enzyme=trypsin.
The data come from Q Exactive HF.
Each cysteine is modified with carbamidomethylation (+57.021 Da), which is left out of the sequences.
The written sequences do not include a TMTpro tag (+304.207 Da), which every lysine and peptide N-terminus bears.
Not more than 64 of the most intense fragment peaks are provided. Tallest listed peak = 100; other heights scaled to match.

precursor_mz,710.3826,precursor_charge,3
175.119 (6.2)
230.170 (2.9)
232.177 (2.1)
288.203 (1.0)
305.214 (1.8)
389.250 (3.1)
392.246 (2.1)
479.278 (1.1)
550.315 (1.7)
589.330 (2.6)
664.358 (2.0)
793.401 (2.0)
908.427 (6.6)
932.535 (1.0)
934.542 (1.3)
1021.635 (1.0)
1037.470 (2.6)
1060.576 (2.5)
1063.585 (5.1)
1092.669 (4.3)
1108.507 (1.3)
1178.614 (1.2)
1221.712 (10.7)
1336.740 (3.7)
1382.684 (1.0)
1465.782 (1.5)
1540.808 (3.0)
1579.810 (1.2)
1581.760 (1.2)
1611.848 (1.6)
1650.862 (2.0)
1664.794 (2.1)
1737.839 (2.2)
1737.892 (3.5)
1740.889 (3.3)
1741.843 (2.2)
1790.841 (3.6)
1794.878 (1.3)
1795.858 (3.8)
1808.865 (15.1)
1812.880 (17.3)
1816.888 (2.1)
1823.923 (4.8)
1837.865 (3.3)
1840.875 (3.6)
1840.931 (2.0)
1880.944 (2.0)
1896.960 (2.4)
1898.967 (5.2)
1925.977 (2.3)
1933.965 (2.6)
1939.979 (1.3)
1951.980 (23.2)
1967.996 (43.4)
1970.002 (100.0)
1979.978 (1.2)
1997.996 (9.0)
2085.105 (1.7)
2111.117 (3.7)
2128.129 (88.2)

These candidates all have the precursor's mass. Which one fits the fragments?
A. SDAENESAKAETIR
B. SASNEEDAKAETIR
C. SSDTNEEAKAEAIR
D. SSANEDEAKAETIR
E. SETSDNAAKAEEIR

Best fit: D

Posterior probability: 0.99
Annotation: 1221.712: y8 | 908.427: b6 | 175.119: y1 | 1823.923: b12-H2O | 1092.669: y7 | 1336.740: y9 | 1737.892: y13 | 1740.889: b11 | 389.250: y3 | 1540.808: b9 | 589.330: y5 | 1037.470: b7 | 392.246: b1 | 793.401: b5 | 664.358: b4 | 1650.862: y12 | 305.214: intact tag | 550.315: b3 | 1611.848: b10 | 1465.782: y10 | 1108.507: b8 | 1579.810: y11 | 479.278: b2 | 288.203: y2 | 1021.635: y6